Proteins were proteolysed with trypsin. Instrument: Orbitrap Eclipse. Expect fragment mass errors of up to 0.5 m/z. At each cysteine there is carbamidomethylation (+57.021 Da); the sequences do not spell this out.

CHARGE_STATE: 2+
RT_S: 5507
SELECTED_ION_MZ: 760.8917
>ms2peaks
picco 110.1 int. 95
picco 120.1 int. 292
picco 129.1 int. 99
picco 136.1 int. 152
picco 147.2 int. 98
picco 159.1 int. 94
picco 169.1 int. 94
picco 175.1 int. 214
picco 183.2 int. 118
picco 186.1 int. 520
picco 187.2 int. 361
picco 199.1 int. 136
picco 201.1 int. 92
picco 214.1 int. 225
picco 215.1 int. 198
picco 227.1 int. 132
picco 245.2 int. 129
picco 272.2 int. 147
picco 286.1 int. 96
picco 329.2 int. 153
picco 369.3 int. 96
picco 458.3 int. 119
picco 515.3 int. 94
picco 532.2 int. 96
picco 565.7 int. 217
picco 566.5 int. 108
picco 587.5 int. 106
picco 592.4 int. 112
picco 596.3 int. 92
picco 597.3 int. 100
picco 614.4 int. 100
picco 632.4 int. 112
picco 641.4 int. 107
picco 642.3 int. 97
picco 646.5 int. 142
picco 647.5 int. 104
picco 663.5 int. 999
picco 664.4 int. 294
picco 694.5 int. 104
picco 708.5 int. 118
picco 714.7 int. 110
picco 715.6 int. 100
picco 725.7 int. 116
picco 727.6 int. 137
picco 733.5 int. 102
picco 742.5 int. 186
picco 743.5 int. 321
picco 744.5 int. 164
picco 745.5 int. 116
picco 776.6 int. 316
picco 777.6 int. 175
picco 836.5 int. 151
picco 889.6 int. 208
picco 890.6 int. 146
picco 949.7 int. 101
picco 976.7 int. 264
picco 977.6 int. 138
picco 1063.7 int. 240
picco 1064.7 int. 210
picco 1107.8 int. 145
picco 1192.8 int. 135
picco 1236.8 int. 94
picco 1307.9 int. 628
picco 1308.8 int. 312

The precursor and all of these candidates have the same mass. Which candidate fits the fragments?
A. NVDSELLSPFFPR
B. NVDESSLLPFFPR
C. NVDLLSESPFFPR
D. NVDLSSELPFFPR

It is B, NVDESSLLPFFPR.

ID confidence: 99%
Peak labels: 120.1: immonium F, 175.1: y1, 186.1: a2, 214.1: b2, 272.2: y2, 329.2: b3, 458.3: b4, 614.4: b6-H2O, 632.4: b6, 646.5: y5-NH3, 663.5: y5, 664.4: y5 M+1, 776.6: y6, 777.6: y6 M+1, 889.6: y7, 890.6: y7 M+1, 976.7: y8, 977.6: y8 M+1, 1063.7: y9, 1192.8: y10, 1307.9: y11, 1308.8: y11 M+1